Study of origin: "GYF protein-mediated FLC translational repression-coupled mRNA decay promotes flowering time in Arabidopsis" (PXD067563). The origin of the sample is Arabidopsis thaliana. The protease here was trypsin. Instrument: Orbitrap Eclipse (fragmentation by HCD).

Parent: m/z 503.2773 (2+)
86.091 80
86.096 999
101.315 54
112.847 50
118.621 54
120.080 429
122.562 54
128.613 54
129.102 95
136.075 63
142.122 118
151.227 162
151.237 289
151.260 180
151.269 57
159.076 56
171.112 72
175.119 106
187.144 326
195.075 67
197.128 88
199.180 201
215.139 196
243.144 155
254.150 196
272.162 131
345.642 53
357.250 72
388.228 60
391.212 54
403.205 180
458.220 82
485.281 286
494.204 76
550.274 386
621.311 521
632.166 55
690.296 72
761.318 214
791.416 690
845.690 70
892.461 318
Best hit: ITGLAFGGNR
Confidence: near certain, 99%
Other contenders: none
Chemical formula: C44H72N14O13; Precursor error: -0.3 ppm; Explained intensity: 62%; Backbone bonds with an ion: 7 of 9; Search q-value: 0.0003; Neutral mass: 1004.540 Da; Residues the ladder does not order: G7-N9
Fragment ions:
| m/z | ion |
|---|---|
| 175.119 | y1 |
| 403.205 | y4 |
| 550.274 | y5 |
| 621.311 | y6 |
| 791.416 | y8 |
| 892.461 | y9 |
| 215.139 | b2 |
| 272.162 | b3 |
| 197.128 | b2-H2O |
| 254.150 | b3-H2O |
| 187.144 | a2 |
| 159.076 | int TG |
| 171.112 | int GL |
| 86.096 | imm. L/I |
| 120.080 | imm. F |